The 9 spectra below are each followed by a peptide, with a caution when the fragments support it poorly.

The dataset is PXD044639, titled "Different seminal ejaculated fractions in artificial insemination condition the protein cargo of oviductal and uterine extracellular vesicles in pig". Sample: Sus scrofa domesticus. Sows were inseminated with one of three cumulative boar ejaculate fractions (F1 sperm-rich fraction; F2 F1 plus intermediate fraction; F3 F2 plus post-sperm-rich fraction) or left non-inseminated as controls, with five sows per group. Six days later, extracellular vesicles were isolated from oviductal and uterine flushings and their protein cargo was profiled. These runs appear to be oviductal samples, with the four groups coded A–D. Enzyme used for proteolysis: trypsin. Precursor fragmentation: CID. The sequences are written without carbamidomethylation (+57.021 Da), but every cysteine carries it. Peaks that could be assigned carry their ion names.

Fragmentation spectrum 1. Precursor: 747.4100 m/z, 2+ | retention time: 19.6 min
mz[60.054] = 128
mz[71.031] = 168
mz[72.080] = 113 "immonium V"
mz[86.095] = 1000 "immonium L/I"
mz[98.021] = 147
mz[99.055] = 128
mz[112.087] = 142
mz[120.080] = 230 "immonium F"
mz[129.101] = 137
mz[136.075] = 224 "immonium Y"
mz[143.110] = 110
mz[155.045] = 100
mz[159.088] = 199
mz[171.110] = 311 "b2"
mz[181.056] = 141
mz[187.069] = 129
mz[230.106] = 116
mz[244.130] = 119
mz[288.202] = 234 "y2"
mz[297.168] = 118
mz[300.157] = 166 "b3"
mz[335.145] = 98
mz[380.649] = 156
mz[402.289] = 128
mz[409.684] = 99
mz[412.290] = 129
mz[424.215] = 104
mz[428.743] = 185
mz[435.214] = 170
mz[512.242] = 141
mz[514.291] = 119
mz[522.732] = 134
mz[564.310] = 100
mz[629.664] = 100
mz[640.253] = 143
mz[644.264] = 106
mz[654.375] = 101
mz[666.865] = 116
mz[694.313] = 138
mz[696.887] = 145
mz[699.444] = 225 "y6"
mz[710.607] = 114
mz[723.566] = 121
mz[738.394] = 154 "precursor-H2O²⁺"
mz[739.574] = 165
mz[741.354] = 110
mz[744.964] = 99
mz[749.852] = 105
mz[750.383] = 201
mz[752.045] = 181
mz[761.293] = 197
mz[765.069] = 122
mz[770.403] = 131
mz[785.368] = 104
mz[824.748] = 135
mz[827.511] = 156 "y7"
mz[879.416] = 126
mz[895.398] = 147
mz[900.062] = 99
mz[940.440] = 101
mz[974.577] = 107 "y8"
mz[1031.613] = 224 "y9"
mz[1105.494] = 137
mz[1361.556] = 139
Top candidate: LGEYGFQNALIVR[Methyl] [85%]

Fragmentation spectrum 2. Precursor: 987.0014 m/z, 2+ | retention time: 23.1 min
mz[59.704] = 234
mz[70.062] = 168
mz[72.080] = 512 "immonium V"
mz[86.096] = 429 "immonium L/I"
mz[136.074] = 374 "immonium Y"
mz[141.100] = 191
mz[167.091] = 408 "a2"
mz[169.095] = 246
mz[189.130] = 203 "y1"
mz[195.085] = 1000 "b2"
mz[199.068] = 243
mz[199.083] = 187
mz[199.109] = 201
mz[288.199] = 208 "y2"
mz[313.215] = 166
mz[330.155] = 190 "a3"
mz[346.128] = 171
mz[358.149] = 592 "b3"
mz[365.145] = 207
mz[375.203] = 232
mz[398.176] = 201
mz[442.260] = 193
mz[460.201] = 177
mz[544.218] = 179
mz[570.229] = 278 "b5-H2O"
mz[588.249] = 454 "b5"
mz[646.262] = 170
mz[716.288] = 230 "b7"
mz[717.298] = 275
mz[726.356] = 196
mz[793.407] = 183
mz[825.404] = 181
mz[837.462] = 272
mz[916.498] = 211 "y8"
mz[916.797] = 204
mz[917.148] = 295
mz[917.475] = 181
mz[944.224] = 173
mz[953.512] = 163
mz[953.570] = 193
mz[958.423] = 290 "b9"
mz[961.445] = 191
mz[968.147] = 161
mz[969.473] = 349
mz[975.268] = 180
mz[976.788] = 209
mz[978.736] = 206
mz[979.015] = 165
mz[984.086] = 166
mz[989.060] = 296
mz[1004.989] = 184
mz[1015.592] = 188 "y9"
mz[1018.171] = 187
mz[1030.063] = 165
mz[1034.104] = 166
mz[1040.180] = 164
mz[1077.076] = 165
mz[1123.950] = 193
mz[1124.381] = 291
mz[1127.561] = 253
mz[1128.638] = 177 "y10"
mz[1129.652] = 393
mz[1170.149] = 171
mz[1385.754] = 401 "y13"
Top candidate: GHYTEGAELVDSVLDVVR[Methyl] [35%]

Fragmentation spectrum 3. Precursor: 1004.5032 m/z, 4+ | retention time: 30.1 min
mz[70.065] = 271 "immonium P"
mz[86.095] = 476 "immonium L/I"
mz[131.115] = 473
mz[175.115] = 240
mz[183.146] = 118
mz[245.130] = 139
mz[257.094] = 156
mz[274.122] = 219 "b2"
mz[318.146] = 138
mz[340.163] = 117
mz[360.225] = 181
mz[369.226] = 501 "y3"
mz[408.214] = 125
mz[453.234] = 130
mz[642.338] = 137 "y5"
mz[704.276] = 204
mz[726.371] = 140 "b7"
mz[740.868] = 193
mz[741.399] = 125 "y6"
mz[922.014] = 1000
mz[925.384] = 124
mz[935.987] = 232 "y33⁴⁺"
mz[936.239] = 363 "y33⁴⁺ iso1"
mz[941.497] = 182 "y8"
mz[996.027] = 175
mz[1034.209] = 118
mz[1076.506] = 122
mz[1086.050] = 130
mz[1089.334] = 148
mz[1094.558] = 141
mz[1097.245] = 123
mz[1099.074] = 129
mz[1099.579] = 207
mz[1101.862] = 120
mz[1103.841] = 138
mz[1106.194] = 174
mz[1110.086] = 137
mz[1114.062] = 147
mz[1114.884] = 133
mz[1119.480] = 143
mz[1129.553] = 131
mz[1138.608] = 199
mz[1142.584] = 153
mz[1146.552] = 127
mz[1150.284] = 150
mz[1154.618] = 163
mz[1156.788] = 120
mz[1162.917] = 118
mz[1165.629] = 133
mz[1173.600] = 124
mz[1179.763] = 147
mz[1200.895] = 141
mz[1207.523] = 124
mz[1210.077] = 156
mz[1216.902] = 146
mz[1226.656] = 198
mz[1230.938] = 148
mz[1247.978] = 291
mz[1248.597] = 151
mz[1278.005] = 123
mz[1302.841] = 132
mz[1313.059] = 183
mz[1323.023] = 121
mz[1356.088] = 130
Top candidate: LCPGGQLPFLLYGTEVHTDTNKIEEFLEAVLCPPR as its M+1 isotope [25%]; or LCPGGQLPFLLYGTEVHTDTN[Deamidated]KIEEFLEAVLCPPR [20%]

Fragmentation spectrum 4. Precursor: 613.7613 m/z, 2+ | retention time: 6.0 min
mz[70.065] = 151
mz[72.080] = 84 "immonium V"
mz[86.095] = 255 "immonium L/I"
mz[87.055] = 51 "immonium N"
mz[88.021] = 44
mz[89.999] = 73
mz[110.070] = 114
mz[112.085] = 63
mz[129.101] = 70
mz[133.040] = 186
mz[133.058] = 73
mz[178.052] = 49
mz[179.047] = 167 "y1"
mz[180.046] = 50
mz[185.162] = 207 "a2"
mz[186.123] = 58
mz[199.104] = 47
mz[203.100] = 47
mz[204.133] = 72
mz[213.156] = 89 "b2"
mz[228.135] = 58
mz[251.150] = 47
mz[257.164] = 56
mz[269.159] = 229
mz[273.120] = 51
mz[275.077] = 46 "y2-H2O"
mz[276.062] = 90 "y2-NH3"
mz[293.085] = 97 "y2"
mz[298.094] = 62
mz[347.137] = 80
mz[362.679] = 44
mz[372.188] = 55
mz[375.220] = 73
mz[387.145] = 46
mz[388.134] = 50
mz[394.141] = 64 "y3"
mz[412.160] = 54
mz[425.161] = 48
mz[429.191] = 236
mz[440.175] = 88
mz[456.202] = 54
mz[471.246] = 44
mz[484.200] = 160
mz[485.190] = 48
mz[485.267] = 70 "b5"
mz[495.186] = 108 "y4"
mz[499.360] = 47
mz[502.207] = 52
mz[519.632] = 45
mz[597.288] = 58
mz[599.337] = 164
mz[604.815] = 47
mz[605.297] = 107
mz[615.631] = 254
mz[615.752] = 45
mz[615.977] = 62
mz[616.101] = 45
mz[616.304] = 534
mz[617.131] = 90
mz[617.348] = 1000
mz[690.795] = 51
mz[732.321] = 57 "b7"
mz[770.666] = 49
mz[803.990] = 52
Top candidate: IVSNASCTTNC [75%]

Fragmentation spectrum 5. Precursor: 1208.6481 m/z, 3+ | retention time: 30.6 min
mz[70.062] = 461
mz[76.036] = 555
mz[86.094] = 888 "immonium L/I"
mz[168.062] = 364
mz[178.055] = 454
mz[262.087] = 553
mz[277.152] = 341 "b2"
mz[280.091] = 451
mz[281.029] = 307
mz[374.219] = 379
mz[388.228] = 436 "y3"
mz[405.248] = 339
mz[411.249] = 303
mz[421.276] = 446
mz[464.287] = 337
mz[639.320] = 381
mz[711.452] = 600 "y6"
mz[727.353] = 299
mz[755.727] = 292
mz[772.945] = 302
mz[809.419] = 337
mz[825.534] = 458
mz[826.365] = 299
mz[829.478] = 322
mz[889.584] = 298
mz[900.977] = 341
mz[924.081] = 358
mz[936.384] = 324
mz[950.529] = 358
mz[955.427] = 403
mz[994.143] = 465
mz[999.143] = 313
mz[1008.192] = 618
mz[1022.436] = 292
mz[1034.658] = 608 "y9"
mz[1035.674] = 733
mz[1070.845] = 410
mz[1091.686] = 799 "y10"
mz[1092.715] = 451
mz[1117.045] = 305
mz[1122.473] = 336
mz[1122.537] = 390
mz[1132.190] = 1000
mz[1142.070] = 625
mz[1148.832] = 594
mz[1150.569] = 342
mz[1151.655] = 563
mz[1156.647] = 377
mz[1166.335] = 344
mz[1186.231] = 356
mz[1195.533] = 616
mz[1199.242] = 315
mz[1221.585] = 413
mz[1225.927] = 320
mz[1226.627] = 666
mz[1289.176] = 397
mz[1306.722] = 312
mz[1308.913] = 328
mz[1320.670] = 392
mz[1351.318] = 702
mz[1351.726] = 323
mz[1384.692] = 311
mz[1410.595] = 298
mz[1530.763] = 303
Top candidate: YIAPTVLVDVQETEPVMQEEIFGPILPILNVR as its M+1 isotope [45%]; or YIAPTVLVDVQ[Deamidated]ETEPVMQEEIFGPILPILNVR [5%]; or YIAPTVLVDVQETEPVMQ[Deamidated]EEIFGPILPILNVR [5%]

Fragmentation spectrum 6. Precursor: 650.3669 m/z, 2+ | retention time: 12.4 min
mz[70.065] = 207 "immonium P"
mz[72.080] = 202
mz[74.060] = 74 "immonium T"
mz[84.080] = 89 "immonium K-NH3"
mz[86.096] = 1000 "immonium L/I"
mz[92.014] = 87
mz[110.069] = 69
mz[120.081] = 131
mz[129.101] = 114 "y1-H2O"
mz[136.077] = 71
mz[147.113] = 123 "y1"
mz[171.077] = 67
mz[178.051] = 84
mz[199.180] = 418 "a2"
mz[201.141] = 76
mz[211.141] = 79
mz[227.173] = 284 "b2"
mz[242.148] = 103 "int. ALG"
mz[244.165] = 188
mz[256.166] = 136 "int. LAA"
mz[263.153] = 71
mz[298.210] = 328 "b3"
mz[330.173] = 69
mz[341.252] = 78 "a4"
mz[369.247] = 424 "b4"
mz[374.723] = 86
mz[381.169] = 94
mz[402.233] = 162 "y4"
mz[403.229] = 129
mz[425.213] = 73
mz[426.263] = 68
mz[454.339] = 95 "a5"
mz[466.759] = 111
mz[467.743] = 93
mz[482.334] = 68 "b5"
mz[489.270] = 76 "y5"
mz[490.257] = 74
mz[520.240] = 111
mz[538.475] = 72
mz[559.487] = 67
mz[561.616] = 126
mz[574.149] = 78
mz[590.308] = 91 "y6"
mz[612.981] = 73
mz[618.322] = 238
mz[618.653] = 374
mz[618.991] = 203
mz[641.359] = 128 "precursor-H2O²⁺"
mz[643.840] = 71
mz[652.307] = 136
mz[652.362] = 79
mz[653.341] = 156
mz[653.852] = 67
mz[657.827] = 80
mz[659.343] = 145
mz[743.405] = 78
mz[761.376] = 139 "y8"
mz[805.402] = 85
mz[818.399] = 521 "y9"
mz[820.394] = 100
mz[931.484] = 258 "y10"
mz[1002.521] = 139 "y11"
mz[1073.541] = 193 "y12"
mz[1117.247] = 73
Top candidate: LLAALGGNTSPSAK [99%]

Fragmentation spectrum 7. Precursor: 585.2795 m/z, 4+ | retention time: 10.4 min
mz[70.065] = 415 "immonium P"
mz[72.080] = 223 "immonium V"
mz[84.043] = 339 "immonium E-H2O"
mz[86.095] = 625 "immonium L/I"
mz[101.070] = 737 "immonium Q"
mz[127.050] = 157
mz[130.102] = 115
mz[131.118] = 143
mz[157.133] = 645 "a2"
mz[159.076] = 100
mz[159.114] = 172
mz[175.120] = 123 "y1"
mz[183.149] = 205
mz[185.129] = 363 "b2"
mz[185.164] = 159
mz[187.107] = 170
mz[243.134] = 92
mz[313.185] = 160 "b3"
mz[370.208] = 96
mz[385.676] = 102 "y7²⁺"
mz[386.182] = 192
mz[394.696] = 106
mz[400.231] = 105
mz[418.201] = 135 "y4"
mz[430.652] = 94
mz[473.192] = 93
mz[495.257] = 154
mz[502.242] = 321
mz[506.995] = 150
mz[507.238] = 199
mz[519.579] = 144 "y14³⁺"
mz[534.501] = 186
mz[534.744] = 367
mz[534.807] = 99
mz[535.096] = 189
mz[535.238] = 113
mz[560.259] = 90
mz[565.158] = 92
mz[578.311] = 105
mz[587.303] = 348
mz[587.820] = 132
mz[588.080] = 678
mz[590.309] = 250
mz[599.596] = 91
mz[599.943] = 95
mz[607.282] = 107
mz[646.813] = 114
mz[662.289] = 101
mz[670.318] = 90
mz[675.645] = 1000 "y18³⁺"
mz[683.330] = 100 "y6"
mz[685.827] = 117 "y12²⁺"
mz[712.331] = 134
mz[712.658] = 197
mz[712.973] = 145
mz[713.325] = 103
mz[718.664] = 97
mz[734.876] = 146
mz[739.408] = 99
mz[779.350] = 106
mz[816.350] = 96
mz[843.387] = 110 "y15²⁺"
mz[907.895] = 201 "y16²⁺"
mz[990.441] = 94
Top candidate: ALQPLEEGEDEEKVSHQAGDR as its M+1 isotope [98%]

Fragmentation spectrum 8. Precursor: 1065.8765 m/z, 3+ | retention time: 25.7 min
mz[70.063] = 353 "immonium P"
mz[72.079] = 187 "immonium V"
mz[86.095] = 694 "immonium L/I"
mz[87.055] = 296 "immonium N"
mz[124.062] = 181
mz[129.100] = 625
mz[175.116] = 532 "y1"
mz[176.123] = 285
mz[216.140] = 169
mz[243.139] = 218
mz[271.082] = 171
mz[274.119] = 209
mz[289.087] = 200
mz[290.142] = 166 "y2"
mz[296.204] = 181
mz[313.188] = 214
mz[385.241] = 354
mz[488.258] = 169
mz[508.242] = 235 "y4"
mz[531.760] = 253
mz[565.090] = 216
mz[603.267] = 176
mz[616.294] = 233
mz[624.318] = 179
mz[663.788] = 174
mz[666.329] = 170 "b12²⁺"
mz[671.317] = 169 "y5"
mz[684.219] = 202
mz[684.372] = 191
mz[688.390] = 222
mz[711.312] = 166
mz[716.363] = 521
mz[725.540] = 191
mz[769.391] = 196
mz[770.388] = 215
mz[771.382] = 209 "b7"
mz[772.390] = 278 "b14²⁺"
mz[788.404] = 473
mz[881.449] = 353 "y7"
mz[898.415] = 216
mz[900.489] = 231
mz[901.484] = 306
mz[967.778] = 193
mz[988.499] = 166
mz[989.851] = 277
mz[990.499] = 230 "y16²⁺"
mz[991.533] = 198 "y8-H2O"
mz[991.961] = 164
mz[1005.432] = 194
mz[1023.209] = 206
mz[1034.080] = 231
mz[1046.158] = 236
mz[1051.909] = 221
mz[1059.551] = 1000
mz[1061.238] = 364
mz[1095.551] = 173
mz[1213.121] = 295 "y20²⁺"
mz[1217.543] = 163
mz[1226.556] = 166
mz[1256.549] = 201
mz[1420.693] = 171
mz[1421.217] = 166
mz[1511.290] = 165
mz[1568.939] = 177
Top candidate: EVKGDLENAFLN[Deamidated]LVQCIQNKPLYFADR [50%]; or EVKGDLENAFLNLVQ[Deamidated]CIQNKPLYFADR [10%]; or EVKGDLENAFLNLVQCIQN[Deamidated]KPLYFADR [10%]; or EVKGDLENAFLNLVQCIQ[Deamidated]NKPLYFADR [10%]

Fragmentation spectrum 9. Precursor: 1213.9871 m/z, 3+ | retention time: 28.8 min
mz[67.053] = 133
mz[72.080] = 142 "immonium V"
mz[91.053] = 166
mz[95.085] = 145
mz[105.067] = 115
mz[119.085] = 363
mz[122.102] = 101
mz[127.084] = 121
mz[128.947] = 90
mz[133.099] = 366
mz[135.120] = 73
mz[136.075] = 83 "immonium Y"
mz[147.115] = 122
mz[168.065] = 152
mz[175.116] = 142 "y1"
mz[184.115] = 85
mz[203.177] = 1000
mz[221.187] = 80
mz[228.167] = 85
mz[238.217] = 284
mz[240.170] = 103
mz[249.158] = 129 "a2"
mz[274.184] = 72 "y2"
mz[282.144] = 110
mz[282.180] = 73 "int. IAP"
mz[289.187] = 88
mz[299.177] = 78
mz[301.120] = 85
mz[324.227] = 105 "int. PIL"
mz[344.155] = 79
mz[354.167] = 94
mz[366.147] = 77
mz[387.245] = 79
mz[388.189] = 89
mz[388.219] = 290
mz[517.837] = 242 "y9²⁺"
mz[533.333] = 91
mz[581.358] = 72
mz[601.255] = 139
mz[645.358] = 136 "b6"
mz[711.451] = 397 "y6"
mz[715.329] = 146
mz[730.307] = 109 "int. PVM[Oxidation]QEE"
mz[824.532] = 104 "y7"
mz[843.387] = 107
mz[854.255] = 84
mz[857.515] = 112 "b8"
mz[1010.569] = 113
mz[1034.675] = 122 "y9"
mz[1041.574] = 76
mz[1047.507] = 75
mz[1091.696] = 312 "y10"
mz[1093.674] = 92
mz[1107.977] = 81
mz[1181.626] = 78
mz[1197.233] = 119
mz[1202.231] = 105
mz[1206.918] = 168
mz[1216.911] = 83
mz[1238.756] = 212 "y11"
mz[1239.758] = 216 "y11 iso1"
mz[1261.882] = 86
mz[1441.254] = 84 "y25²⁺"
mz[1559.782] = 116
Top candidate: YIAPTVLVDVQETEPVM[Oxidation]QEEIFGPILPILNVR as its M+1 isotope [70%]; or YIAPTVLVDVQETEPVM[Oxidation]Q[Deamidated]EEIFGPILPILNVR [10%]; or YIAPTVLVDVQ[Deamidated]ETEPVM[Oxidation]QEEIFGPILPILNVR [10%]